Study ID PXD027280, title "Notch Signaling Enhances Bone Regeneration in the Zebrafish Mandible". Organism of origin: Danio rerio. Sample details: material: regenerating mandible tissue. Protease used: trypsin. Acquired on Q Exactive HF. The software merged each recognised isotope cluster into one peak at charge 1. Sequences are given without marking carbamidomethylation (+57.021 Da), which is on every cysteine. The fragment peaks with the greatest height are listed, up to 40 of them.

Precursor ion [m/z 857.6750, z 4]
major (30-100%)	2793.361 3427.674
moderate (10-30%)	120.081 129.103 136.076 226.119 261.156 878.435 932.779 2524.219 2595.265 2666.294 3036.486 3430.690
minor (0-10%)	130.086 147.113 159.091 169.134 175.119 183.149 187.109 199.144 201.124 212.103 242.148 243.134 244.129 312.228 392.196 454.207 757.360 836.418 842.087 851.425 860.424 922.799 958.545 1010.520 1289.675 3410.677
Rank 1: (pyro)-QRADLSRELEEISERLEEAGGATAAQIEMNK (prob. 60%); none of these (prob. 40%)
Neutral mass: 3426.671 Da
Marked peaks: 129.103 is y1-H2O | 130.086 is y1-NH3 | 147.113 is y1 | 244.129 is y2-NH3 | 261.156 is y2 | 392.196 is y3 | 454.207 is b4 | 842.087 is b23³⁺ | 1010.520 is b17-H2O²⁺ | 2524.219 is b23 | 2595.265 is b24 | 2666.294 is b25 | 3036.486 is b28 | 3427.674 is parent